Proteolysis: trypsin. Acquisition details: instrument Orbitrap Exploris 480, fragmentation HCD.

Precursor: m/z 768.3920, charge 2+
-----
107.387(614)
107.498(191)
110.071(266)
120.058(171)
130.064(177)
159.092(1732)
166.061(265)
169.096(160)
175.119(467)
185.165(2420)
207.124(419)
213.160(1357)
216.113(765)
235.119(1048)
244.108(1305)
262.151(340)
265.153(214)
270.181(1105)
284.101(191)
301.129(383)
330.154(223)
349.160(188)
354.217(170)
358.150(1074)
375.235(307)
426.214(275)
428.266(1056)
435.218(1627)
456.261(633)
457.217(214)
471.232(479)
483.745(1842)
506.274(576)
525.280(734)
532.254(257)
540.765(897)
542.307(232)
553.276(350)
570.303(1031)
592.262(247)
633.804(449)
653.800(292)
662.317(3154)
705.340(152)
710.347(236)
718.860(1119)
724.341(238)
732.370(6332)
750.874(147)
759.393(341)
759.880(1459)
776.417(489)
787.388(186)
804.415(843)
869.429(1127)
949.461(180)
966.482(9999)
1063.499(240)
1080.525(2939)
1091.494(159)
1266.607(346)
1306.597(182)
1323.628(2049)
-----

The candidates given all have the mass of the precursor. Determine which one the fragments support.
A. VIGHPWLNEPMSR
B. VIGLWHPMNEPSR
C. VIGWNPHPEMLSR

Option C.

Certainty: confident
Assigned peaks:
- imm H, 110.071
- imm W, 159.092
- y1, 175.119
- a2, 185.165
- int(PH-CO), 207.124
- b2, 213.160
- int(GW-CO), 216.113
- int(PH), 235.119
- int(GW), 244.108
- y2, 262.151
- b3, 270.181
- int(WN), 301.129
- int(NPH), 349.160
- int(GWN), 358.150
- y3, 375.235
- y7-H2O++, 426.214
- a4, 428.266
- y7++, 435.218
- b4, 456.261
- int(IGWN), 471.232
- y8++, 483.745
- y4, 506.274
- y9-NH3++, 532.254
- y9++, 540.765
- a5, 542.307
- b5-NH3, 553.276
- b5, 570.303
- y10++, 633.804
- y11-NH3++, 653.800
- y11++, 662.317
- int(PHPEML), 705.340
- y12-NH3++, 710.347
- y12++, 718.860
- y6, 732.370
- p-H2O++, 759.393
- p-NH3++, 759.880
- a7, 776.417
- b7-NH3, 787.388
- b7, 804.415
- y7, 869.429
- y8-NH3, 949.461
- y8, 966.482
- y9-NH3, 1063.499
- y9, 1080.525
- y10, 1266.607
- y11-NH3, 1306.597
- y11, 1323.628